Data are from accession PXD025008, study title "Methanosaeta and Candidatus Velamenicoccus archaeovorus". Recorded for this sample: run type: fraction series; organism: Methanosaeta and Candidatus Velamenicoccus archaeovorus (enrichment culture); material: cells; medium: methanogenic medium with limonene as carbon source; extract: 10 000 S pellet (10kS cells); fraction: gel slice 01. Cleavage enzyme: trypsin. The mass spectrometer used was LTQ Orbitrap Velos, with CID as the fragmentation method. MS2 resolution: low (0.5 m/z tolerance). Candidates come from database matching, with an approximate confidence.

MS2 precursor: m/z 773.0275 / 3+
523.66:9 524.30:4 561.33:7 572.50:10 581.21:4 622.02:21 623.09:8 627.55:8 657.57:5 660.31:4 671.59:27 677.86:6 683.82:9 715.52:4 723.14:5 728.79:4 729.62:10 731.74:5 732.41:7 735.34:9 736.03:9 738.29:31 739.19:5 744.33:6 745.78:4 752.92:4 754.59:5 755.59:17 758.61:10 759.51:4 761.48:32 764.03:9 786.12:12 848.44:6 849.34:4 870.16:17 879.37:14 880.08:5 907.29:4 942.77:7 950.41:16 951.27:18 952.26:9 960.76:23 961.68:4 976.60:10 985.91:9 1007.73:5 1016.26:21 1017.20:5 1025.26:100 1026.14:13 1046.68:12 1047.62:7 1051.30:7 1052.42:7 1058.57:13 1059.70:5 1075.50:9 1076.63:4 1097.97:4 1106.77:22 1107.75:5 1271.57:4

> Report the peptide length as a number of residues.
19 residues long.

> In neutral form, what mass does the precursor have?
2316.061 Da [(m/z − 1.00728) × 3].

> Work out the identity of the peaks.
y(6) at 848.44, y(7) at 976.60, y(8) at 1075.50, y(10) at 1271.57, b(6) at 660.31, b(9)²⁺ at 523.66, b(10)²⁺ at 572.50, b(11)²⁺ at 622.02, b(12)²⁺ at 671.59, b(13)²⁺ at 735.34, b(14)²⁺ at 786.12, b(15)²⁺ at 879.37, b(16)²⁺ at 960.76, b(17)²⁺ at 1025.26, b(18)²⁺ at 1106.77, b(15)-H2O²⁺ at 870.16, b(17)-H2O²⁺ at 1016.26, y(6)+i at 849.34, y(8)+i at 1076.63

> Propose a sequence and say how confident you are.
M[Oxidation]VENVAKEEPVVQTWYEYS (almost certain, 99%)

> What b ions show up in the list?
b6, b9, b10, b11, b12, b13, b14, b15, b16, b17 and b18.

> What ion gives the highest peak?
The signal at m/z 1025.26 corresponds to b(17)²⁺, namely the first 17 residues (MVENVAKEEPVVQTWYE), charge 2+.

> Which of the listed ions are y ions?
y6, y7, y8 and y10.